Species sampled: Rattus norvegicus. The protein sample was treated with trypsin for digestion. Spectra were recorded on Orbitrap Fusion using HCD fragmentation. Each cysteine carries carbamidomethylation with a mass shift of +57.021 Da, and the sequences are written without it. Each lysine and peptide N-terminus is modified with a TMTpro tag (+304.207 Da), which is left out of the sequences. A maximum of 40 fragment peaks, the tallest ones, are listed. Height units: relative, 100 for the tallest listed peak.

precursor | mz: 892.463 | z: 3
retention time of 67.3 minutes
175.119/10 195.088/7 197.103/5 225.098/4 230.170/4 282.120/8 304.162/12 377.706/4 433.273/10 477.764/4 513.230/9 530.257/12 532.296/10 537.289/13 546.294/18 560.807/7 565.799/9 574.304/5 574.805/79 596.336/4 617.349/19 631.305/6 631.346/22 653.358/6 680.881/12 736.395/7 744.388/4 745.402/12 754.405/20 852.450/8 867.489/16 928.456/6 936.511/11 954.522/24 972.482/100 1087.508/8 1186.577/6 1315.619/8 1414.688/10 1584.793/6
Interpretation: QYGTISHGIVEVDPMLTPEER
Reliability: 99%
Modifications: only the fixed ones; Formula: C111[13C]7H188N28[15N]2O38S; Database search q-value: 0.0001; Protein's organism: Rattus norvegicus; Observed mass: 2674.367 Da
Labelled peaks:
ion	m/z
y1	175.119
y2	304.162
y4	530.257
y5	631.305
y6	744.388
y8	972.482
y9	1087.508
y10	1186.577
y11	1315.619
y12	1414.688
y14	1584.793
b1	433.273
b2	596.336
b3	653.358
b4	754.405
b5	867.489
b6	954.522
b7^2	546.294
b8^2	574.805
b9^2	631.346
b10^2	680.881
b11^2	745.402
b13^2	852.450
y4-NH3	513.230
b4-H2O	736.395
b6-H2O	936.511
b7-H2O^2	537.289
b8-H2O^2	565.799
int HG	195.088
int SH-CO	197.103
int SH	225.098
int SHG	282.120